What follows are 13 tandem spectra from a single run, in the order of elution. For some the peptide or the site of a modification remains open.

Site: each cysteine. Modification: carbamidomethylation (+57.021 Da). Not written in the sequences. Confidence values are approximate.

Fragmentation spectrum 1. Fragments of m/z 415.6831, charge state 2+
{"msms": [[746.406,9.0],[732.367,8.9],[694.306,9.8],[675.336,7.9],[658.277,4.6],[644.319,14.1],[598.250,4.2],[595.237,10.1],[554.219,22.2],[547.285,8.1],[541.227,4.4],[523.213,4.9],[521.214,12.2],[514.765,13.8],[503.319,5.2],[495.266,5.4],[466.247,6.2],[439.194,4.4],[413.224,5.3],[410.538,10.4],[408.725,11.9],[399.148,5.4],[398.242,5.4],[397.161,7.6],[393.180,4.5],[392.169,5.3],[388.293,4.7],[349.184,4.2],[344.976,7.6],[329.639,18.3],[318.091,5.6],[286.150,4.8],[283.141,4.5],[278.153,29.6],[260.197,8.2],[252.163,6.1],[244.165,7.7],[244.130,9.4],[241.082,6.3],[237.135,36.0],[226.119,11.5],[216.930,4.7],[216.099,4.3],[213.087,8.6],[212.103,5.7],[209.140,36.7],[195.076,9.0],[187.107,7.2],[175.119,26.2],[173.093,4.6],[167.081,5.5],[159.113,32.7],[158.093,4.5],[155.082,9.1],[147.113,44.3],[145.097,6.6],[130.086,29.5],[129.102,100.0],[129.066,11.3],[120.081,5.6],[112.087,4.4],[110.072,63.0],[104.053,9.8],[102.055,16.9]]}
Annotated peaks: y1+ at 175.119; y3+ at 392.169; y4+ at 521.214; y5+ at 658.277; y5++ at 329.639; b2+ at 173.093; b4+ at 439.194; y1-NH3+ at 158.093; b2-H2O+ at 155.082; a2+ at 145.097; E immonium at 102.055; H immonium at 110.072; R-NH3 immonium at 112.087
Putative IDs:
* TAHEGCR (0.40)
Measured neutral mass: 829.352 Da

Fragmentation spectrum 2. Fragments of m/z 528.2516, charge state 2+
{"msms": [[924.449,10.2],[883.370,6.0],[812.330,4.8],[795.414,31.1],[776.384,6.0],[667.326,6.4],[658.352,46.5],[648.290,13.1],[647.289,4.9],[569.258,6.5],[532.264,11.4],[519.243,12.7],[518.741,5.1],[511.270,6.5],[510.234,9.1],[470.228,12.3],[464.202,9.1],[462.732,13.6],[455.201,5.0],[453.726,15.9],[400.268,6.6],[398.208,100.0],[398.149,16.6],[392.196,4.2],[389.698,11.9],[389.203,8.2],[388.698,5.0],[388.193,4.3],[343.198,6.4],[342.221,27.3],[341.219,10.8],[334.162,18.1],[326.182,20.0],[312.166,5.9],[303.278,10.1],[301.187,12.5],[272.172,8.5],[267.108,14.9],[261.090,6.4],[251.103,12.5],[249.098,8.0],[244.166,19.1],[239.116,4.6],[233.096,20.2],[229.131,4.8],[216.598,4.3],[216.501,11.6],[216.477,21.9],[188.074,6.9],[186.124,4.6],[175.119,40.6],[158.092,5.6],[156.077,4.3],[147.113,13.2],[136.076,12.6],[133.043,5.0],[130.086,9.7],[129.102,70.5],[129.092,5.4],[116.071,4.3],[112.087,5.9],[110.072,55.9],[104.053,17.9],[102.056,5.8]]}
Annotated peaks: y1+ at 147.113; y2+ at 244.166; y3+ at 400.268; y5+ at 658.352; y6+ at 795.414; y6++ at 398.208; y7+ at 924.449; y7++ at 462.732; b2+ at 261.090; b3+ at 398.149; b6+ at 812.330; b7++ at 455.201; y1-H2O+ at 129.102; y1-NH3+ at 130.086; y6-H2O++ at 389.203; y6-NH3++ at 389.698; y7-H2O++ at 453.726; a2+ at 233.096; precursor-H2O++ at 519.243; internal EH-CO at 239.116; internal EH-H2O at 249.098; internal EH at 267.108; E immonium at 102.056; M immonium at 104.053; H immonium at 110.072; R-NH3 immonium at 112.087
Putative IDs:
* MEHEERPK (0.99)
Mods: none
Bonds covered: 6 of 7
Measured neutral mass: 1054.489 Da
Peptide ends: one end was not made by the enzyme
Order taken from the database: none

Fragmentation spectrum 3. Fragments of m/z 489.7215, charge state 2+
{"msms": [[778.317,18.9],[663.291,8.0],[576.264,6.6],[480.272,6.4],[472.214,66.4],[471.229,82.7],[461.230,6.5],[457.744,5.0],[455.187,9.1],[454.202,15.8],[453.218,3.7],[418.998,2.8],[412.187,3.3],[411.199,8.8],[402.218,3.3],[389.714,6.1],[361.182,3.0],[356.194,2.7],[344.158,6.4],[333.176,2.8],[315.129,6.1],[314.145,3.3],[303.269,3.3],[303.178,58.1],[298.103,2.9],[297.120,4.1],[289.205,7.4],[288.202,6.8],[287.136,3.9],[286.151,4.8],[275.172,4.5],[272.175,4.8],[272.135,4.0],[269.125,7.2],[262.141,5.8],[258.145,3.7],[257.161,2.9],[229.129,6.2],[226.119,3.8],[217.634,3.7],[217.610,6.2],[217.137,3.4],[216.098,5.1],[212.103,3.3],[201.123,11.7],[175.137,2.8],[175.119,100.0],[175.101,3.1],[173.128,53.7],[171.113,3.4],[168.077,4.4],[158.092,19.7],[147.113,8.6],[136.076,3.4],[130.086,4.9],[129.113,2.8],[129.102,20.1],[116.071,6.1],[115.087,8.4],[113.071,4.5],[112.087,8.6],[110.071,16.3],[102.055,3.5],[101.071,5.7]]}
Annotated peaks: y1+ at 147.113; y3+ at 333.176; y5+ at 461.230; y6+ at 576.264; y7+ at 663.291; y8+ at 778.317; b2+ at 201.123; y1-H2O+ at 129.102; y1-NH3+ at 130.086; y2-H2O+ at 258.145; a2+ at 173.128; E immonium at 102.055
Putative IDs:
* SLDSN[Deamidated]GAGEK (0.85)
Mods: deamidation on N5
Bonds covered: 6 of 9
Measured neutral mass: 977.428 Da
Order taken from the database: S1-L2, G6-A7, G8-E9

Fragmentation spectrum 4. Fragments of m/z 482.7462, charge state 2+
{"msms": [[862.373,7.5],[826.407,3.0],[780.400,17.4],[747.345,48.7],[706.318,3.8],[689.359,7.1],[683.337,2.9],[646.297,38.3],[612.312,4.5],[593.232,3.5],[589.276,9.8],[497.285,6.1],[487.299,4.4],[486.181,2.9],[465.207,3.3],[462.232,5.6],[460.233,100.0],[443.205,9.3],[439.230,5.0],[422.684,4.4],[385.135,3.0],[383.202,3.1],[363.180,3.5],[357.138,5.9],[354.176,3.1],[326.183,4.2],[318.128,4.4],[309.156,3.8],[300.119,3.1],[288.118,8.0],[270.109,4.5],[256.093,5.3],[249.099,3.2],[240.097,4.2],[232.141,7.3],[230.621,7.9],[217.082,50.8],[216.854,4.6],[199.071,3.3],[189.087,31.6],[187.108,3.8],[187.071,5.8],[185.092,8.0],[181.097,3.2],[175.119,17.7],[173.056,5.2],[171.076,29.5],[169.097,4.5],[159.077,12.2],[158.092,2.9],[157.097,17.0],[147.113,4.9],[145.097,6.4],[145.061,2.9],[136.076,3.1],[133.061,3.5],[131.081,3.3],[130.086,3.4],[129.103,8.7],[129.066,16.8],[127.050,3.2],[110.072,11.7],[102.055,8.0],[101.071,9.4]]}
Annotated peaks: y1+ at 175.119; y5+ at 497.285; y6+ at 612.312; y8+ at 780.400; y9++ at 439.230; b2+ at 185.092; y1-NH3+ at 158.092; a2+ at 157.097
Putative IDs:
* SPPAN[Deamidated]GAPPR (0.85)
Mods: deamidation on N5
Bonds covered: 5 of 9
Measured neutral mass: 963.478 Da
Order taken from the database: P3-A4, G6-P9

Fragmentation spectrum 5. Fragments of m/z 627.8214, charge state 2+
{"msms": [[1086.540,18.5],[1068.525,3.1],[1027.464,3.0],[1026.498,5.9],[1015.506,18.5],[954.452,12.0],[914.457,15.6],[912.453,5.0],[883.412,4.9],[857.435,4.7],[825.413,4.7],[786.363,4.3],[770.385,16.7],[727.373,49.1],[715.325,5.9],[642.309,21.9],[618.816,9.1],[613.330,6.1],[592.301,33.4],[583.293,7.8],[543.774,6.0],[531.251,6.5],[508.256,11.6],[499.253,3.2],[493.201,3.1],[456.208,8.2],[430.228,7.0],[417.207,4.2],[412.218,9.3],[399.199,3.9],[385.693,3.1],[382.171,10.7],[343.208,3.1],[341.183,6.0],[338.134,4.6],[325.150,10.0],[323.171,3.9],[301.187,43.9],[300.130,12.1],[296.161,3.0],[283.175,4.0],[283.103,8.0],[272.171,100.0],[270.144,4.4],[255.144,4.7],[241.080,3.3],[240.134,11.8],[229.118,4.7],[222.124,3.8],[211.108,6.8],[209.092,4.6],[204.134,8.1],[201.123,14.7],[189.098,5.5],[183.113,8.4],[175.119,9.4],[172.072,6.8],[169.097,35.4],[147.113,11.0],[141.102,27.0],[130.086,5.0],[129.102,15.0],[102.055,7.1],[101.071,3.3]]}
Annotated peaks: y1+ at 147.113; y2+ at 204.134; y3+ at 301.187; y4+ at 430.228; y6+ at 642.309; y8+ at 857.435; y9+ at 914.457; y10+ at 1015.506; y10++ at 508.256; y11+ at 1086.540; y11++ at 543.774; y12++ at 592.301; b2+ at 169.097; b3+ at 240.134; b4+ at 341.183; b7+ at 613.330; b9+ at 825.413; b10+ at 954.452; y1-H2O+ at 129.102; y1-NH3+ at 130.086; y3-H2O+ at 283.175; y4-H2O+ at 412.218; y10-H2O++ at 499.253; y11-H2O+ at 1068.525; y12-H2O++ at 583.293; b3-H2O+ at 222.124; b4-H2O+ at 323.171; a2+ at 141.102; precursor-H2O++ at 618.816; internal PAT at 270.144; E immonium at 102.055
Putative IDs:
* APATGSKPDEPGK (0.99)
Mods: none
Bonds covered: 10 of 12
Measured neutral mass: 1253.628 Da
Peptide ends: one end was not made by the enzyme
Order taken from the database: S6-K7, P8-D9

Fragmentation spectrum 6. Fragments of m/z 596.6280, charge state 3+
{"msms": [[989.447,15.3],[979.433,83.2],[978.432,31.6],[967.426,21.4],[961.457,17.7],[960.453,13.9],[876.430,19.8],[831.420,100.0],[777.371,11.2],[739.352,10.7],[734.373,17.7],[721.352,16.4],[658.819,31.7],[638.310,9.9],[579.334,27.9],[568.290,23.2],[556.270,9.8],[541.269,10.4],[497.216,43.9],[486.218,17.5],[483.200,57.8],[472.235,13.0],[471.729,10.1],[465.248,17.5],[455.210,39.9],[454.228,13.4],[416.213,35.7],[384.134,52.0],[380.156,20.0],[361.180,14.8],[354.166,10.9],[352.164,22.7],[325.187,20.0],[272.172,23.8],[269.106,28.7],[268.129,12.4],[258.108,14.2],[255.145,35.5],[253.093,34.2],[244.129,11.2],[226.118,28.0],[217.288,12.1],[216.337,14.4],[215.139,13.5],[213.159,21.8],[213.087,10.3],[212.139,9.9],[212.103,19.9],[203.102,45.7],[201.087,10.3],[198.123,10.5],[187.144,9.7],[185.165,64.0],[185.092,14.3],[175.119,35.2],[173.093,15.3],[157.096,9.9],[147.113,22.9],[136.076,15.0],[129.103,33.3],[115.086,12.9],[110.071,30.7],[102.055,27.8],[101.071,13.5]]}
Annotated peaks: y1+ at 147.113; y6+ at 734.373; y7+ at 831.420; y7++ at 416.213; y8+ at 960.453; y12++ at 658.819; b2+ at 258.108; b4+ at 472.235; y1-H2O+ at 129.103; y8-H2O++ at 471.729; b3-NH3+ at 354.166; b4-H2O+ at 454.228; b4-NH3+ at 455.210; b6-H2O+ at 638.310; b7-H2O+ at 739.352; a1+ at 101.071; internal PSTAE at 486.218; internal PSDQK at 556.270; E immonium at 102.055
Putative IDs:
* QELTPSTAEPSDQKEK (0.90)
Mods: none
Bonds covered: 6 of 15
Measured neutral mass: 1786.862 Da
Peptide ends: one end was not made by the enzyme
Order taken from the database: Q1-E2, L3-T4, P5-A8, S11-E15

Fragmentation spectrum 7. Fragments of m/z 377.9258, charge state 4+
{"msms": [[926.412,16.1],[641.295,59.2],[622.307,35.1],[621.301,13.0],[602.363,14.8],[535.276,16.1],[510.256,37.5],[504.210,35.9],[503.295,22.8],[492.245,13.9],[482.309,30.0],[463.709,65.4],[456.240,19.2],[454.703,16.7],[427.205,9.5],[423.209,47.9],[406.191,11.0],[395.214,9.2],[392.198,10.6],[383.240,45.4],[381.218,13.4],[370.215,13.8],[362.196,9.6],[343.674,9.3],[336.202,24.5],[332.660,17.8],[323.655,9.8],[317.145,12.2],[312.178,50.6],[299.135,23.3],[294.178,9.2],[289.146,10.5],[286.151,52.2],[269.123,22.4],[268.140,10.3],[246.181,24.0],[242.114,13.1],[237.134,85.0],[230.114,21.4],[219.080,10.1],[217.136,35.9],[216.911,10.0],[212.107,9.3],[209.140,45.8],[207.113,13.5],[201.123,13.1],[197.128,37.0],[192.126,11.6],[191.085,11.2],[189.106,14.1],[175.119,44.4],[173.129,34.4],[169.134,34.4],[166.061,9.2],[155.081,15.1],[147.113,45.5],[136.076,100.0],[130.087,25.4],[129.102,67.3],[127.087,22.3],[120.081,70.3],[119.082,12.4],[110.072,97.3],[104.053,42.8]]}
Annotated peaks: y1+ at 175.119; y2+ at 312.178; y3+ at 427.205; y5++ at 343.674; b2+ at 230.114; b3+ at 317.145; b3-H2O+ at 299.135; internal QSIY at 492.245; M immonium at 104.053; H immonium at 110.072; Y immonium at 136.076
Putative IDs:
* TQSIYDDMKN[Deamidated]HR (0.80)
Measured neutral mass: 1507.674 Da

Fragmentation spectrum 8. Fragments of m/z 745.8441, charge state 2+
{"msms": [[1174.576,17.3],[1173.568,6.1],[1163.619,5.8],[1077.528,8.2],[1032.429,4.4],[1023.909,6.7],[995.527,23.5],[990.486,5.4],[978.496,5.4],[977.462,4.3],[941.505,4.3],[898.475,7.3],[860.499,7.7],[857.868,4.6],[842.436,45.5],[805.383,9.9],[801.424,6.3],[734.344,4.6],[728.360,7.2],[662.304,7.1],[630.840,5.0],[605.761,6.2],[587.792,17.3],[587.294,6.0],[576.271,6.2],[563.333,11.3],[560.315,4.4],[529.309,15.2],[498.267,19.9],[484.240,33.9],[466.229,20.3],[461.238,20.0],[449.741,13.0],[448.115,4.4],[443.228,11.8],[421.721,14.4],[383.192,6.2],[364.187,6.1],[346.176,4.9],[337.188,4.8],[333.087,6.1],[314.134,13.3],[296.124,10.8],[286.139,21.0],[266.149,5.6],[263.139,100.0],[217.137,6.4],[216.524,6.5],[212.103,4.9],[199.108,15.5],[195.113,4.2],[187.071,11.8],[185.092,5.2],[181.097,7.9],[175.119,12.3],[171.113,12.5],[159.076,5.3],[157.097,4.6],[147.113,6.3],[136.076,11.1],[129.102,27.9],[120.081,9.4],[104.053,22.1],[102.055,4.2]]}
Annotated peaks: y1+ at 147.113; y11+ at 1173.568; y11++ at 587.294; b2+ at 187.071; y1-H2O+ at 129.102; a2+ at 159.076; M immonium at 104.053
Putative IDs:
* DAMPSDANLNSIN[Deamidated]K (0.15)
* DAMPSDAN[Deamidated]LNSINK (0.15)
* DAMPSDANLN[Deamidated]SINK (0.10)
The doubt is over which residue is modified.
Measured neutral mass: 1489.674 Da

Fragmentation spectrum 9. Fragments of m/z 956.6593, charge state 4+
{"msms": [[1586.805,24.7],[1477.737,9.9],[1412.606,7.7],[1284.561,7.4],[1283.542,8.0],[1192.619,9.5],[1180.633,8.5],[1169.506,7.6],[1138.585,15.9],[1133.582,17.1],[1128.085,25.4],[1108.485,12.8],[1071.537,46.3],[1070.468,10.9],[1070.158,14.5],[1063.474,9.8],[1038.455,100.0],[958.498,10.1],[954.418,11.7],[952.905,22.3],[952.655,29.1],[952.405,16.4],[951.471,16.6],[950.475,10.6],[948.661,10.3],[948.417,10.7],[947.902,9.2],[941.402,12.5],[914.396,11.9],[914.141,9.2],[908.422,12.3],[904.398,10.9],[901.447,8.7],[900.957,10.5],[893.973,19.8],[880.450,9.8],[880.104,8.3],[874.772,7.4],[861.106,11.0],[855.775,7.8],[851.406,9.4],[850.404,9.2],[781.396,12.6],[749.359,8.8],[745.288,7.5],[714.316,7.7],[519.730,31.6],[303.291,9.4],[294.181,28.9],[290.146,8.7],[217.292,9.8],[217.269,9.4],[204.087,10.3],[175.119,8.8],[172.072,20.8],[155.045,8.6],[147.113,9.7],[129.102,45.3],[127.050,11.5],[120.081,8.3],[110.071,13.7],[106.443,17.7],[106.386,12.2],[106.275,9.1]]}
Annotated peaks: y1+ at 147.113; y2+ at 294.181; y8+ at 941.402; y9+ at 1038.455; y9++ at 519.730; y10+ at 1169.506; y11+ at 1283.542; b2+ at 172.072; y1-H2O+ at 129.102; b2-NH3+ at 155.045; precursor-NH3++++ at 952.405; H immonium at 110.071; F immonium at 120.081; precursor-NH3++++ M+1 at 952.655; precursor-NH3++++ M+2 at 952.905
Putative IDs:
* GNSDQDSFLHEN[Deamidated]SLHQEESQKENMPCGETAEFK (0.55)
* GNSDQ[Deamidated]DSFLHENSLHQEESQKENMPCGETAEFK (0.05)
* GNSDQDSFLHENSLHQEESQ[Deamidated]KENMPCGETAEFK (0.05)
* GNSDQDSFLHENSLHQ[Deamidated]EESQKENMPCGETAEFK (0.05)
The doubt is over which residue is modified.
Measured neutral mass: 3822.608 Da

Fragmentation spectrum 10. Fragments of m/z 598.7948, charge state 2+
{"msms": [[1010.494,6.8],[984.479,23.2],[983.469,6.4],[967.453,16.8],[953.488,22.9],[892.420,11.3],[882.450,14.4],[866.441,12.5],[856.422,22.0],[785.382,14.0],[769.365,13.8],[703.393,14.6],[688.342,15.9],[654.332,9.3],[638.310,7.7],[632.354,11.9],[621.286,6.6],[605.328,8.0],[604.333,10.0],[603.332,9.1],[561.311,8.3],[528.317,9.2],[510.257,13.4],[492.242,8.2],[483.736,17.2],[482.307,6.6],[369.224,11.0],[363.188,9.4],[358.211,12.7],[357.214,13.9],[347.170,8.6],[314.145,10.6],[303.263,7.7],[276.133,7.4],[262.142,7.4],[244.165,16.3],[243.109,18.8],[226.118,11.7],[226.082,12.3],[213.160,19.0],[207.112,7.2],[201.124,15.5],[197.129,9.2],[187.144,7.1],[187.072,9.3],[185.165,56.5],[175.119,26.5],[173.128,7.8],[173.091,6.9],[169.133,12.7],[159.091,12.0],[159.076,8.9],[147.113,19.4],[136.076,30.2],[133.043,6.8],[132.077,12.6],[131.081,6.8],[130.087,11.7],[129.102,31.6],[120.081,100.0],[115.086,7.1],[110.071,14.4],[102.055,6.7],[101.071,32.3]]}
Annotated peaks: y1+ at 175.119; y5+ at 654.332; y6+ at 769.365; y7+ at 882.450; y8+ at 953.488; b2+ at 243.109; b3+ at 314.145; b2-NH3+ at 226.082; Q immonium at 101.071; F immonium at 120.081
Putative IDs:
* NQAIDFQFGR isolated at M+1 (0.80)
* ADGSYAAWLSR (0.10)
More than one peptide fits the precursor and some of the fragments.
Measured neutral mass: 1195.575 Da (M+1 peak)

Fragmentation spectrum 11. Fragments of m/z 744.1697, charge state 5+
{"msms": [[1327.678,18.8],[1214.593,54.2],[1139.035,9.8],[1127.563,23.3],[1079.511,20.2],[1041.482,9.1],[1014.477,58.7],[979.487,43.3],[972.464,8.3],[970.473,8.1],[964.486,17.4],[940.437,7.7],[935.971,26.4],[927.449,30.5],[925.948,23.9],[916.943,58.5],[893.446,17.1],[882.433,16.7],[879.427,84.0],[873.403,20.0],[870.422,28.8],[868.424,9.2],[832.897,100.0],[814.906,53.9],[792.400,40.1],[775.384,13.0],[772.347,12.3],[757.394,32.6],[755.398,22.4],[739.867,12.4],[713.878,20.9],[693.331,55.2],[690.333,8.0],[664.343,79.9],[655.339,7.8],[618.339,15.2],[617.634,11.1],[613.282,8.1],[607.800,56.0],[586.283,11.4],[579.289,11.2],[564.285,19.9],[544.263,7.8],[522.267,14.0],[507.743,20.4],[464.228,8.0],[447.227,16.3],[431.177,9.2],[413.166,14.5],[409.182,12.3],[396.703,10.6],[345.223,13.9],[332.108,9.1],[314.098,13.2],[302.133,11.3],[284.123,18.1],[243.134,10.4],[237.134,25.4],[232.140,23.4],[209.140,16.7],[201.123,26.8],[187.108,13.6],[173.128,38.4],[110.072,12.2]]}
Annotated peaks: y2+ at 232.140; y6+ at 693.331; y7+ at 792.400; y7++ at 396.703; y8+ at 879.427; y11+ at 1214.593; y11++ at 607.800; b16++ at 935.971; y7-NH3+ at 775.384; y17-NH3++ at 979.487; b16-NH3++ at 927.449; internal SVD-H2O at 284.123; internal SVD at 302.133; H immonium at 110.072
Putative IDs:
* SYLVQYMQFSGSLHTKLYQEVEIASVDAFQGR and a sodium ion in place of a proton (+21.982 Da), position not fixed by the fragments (0.40)
Measured neutral mass: 3715.812 Da

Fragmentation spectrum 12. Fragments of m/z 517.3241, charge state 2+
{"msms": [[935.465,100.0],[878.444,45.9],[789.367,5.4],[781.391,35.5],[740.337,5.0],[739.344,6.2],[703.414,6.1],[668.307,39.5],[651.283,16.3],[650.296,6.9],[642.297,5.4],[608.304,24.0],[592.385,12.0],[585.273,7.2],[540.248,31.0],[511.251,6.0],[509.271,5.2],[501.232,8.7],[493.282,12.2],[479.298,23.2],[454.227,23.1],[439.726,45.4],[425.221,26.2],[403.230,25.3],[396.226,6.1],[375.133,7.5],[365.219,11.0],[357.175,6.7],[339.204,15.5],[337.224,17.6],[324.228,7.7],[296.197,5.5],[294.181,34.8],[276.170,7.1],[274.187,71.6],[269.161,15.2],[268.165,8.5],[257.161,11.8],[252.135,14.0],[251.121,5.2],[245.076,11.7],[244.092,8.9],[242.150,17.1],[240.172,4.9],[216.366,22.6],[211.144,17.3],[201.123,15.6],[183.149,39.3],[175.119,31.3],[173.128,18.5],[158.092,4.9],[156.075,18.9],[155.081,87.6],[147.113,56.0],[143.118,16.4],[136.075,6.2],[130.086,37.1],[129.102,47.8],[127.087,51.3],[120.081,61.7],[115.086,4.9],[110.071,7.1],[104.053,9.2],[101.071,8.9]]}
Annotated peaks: y1+ at 156.075; y2+ at 269.161; y4+ at 479.298; y5+ at 592.385; b2+ at 201.123; y6-NH3+ at 703.414; b3-H2O+ at 296.197; a2+ at 173.128; Q immonium at 101.071; H immonium at 110.071
Putative IDs:
* LSLQLPILH (0.80)
Measured neutral mass: 1032.634 Da

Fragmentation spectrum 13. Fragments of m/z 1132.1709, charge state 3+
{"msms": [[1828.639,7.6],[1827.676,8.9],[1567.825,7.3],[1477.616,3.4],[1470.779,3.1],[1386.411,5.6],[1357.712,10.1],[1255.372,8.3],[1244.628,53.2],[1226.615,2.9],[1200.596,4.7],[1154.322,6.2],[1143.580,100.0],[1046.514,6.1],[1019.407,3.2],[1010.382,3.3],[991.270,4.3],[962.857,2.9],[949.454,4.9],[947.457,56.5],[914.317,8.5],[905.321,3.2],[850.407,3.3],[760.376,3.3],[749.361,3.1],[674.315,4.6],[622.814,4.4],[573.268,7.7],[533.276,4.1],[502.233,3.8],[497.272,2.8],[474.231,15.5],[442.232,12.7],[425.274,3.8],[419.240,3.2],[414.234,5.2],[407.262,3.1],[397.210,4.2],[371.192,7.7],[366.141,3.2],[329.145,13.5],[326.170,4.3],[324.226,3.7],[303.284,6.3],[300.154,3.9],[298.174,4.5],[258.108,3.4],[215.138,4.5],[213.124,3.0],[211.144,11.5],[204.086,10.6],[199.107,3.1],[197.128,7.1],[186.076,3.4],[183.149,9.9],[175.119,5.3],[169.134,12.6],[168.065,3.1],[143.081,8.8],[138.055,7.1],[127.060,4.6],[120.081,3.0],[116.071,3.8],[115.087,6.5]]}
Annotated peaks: none made
Putative IDs: unidentified
Measured neutral mass: 3393.491 Da

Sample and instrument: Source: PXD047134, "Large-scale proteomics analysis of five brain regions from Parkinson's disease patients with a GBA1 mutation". Organism(s): Homo sapiens. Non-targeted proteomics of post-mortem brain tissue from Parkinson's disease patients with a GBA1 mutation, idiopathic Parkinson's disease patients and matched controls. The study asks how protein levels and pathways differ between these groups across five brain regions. Experimental condition: material: brain tissue; clinical group: idiopathic Parkinson's disease. Protease for the digest: trypsin. Mass spectrometer Q Exactive HF, fragmentation HCD.